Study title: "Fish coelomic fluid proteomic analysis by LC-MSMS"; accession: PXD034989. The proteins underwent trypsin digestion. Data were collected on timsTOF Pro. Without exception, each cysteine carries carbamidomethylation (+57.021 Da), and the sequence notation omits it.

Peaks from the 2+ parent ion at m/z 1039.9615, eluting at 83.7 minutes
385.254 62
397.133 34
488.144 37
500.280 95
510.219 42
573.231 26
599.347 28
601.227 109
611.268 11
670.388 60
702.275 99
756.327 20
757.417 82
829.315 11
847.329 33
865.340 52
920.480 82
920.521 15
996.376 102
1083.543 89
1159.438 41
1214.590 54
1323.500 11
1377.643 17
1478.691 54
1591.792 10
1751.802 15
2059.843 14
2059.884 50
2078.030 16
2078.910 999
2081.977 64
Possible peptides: {"DPDCITYMYYSAVDPIR": "firm, 99%"}
Formula: C92H135N21O30S2
Calculated monoisotopic mass: 2077.9125 Da
Explained intensity: 88%
Cleavages seen: 12 of 16
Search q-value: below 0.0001
Protein match: ferroxidase (cp, A0A6P6J1W4)
Location: 545-561
Measured neutral mass: 2077.908 Da
Order not fixed by the main ion series: D1-D3, P15-R17
Fragment ions: 385.25 = y3 | 500.28 = y4 | 599.35 = y5 | 670.39 = y6 | 757.42 = y7 | 920.48 = y8 | 1083.54 = y9 | 1214.59 = y10 | 1377.64 = y11 | 1478.69 = y12 | 1591.79 = y13 | 1751.80 = y14 | 488.14 = b4 | 601.23 = b5 | 702.28 = b6 | 865.34 = b7 | 996.38 = b8 | 1159.44 = b9 | 847.33 = b7-H2O | 573.23 = a5 | 2078.91 = prec